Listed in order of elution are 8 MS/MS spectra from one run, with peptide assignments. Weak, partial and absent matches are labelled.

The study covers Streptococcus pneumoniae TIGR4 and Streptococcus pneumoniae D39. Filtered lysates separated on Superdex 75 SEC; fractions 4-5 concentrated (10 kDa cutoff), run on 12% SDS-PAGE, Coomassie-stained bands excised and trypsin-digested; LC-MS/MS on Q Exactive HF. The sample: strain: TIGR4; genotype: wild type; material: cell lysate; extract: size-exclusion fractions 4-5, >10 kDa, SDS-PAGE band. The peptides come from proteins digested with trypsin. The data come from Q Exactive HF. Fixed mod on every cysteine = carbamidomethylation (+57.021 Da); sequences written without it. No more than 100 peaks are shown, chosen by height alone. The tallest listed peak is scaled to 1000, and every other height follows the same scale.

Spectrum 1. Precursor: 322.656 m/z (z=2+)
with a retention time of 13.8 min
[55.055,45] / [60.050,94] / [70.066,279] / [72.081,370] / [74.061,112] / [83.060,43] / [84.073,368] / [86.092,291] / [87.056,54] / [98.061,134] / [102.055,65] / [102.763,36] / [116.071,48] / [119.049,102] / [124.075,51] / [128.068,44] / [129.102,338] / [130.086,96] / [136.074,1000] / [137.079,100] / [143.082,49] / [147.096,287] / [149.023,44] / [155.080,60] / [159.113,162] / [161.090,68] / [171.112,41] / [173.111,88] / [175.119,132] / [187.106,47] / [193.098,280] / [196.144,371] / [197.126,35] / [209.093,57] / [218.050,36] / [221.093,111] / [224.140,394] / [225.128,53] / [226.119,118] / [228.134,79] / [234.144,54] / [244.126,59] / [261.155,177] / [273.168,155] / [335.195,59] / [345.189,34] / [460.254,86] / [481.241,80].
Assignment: unassigned

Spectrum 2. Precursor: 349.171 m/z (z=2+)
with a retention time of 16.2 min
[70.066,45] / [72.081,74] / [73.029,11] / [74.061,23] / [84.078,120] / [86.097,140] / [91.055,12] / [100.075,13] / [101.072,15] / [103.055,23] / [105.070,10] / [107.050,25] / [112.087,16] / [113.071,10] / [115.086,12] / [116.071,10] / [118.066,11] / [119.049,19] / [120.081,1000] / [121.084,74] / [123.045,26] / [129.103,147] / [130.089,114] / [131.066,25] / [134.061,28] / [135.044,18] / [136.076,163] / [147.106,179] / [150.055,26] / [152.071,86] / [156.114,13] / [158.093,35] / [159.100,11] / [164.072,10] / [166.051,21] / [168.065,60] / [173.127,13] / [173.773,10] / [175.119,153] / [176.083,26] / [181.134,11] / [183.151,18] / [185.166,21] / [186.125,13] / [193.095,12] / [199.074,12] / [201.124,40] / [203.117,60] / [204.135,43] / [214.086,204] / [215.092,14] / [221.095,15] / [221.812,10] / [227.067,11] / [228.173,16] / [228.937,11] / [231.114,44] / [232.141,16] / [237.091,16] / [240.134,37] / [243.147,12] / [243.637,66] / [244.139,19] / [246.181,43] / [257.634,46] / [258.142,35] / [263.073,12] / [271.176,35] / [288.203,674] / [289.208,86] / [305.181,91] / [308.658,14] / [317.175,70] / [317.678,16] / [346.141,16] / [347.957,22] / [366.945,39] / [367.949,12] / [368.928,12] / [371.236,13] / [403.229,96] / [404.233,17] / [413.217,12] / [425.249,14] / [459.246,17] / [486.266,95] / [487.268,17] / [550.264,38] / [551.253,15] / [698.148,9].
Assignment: unknown

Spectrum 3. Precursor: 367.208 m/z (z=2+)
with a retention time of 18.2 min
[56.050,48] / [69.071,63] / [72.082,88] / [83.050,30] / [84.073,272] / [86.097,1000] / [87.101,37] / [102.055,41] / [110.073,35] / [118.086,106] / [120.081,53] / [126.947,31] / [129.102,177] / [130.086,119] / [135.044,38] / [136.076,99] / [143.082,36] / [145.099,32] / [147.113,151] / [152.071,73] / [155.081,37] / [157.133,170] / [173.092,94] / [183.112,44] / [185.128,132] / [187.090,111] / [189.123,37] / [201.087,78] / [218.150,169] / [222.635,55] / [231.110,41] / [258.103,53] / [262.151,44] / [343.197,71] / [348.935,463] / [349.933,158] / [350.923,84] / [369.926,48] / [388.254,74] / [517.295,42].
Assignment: unassigned

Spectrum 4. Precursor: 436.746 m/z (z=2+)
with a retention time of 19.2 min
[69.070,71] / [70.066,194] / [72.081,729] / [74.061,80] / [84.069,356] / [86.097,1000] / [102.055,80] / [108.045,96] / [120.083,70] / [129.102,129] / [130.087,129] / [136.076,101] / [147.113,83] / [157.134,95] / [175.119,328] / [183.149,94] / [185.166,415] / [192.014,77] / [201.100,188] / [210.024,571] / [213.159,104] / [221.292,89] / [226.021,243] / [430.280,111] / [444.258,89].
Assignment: none found

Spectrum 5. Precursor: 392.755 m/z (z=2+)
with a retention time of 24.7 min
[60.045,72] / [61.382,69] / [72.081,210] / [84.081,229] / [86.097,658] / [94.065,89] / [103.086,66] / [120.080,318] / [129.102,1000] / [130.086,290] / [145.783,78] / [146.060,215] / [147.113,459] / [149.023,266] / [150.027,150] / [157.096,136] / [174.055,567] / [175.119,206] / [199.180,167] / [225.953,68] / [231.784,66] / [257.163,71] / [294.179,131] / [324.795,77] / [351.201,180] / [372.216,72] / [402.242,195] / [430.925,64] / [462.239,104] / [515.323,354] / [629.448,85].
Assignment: unknown

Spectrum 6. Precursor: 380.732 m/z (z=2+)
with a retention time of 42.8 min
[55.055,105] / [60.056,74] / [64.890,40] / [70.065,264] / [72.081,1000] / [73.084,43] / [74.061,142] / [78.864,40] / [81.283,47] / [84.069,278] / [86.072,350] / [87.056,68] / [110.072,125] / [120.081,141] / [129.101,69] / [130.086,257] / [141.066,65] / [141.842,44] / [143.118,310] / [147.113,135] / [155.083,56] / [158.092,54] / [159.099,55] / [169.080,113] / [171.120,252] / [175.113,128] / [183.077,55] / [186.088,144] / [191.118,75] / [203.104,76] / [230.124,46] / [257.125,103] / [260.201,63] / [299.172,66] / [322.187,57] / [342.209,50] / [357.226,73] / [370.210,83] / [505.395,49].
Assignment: unidentified

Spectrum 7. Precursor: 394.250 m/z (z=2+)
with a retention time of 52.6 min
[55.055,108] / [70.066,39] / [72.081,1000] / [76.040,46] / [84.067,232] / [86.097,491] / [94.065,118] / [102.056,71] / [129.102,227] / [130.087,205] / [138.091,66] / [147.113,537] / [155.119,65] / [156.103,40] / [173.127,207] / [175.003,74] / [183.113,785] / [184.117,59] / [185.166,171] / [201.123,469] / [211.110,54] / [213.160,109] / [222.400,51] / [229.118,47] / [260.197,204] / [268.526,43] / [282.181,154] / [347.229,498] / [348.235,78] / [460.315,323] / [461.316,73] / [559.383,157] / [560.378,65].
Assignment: EVVLSIK (90%)
Elemental formula: C36H66N8O11
Backbone bonds with an ion: 5 of 6
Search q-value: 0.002
Source protein: Sugar ABC transporter, ATP-binding protein (SPD_0740, A0A0H2ZMV7)
Residues: 256-262
Organism: Streptococcus pneumoniae
Peak annotations:
ion	m/z
y1	147.113
y2	260.197
y3	347.229
y4	460.315
y5	559.383
b2	229.118
y1-H2O	129.102
y1-NH3	130.087
b2-H2O	211.110
a1	102.056
a2	201.123
VL-CO internal	185.166
VL internal	213.160
imm. V	72.081
imm. L/I	86.097
y3 isotope	348.235
y4 isotope	461.316

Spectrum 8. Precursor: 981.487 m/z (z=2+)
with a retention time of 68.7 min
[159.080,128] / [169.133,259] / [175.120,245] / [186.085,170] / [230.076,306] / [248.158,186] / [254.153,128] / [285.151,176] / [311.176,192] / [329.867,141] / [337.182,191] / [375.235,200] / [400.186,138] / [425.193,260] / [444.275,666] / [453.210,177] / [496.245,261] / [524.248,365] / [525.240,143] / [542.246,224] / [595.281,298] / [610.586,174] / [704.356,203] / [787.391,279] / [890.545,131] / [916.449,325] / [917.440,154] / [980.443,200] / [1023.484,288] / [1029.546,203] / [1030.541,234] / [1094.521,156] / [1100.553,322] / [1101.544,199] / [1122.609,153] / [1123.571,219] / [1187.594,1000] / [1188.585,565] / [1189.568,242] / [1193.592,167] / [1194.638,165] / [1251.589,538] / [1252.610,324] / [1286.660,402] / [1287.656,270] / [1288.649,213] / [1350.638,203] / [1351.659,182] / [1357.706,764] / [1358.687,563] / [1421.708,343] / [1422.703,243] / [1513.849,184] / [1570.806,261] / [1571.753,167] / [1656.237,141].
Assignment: no reliable match